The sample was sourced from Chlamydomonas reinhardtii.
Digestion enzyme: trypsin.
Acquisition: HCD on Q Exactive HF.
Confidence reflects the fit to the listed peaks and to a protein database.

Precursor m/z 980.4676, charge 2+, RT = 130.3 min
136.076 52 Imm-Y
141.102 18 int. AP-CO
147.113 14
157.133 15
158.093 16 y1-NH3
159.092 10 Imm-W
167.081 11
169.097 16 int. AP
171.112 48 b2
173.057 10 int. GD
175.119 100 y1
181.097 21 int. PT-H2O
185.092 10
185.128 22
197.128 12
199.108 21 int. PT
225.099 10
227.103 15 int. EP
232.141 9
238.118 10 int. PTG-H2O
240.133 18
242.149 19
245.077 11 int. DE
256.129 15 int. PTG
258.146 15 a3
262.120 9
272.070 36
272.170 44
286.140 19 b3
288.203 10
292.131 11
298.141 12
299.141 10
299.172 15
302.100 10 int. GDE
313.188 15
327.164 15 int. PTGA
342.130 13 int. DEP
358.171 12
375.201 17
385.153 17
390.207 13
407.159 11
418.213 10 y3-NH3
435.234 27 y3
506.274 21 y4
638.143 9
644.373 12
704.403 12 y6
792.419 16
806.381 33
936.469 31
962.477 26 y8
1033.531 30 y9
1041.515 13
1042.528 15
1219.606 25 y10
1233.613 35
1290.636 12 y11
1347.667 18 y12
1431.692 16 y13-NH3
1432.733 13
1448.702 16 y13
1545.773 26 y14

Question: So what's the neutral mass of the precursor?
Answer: The calculation (m/z − 1.00728) × 2 returns 1958.921 Da.

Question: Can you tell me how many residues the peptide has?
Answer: Length: 18 residues.

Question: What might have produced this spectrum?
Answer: IGDEPTGAWAEEVVAPYR, strong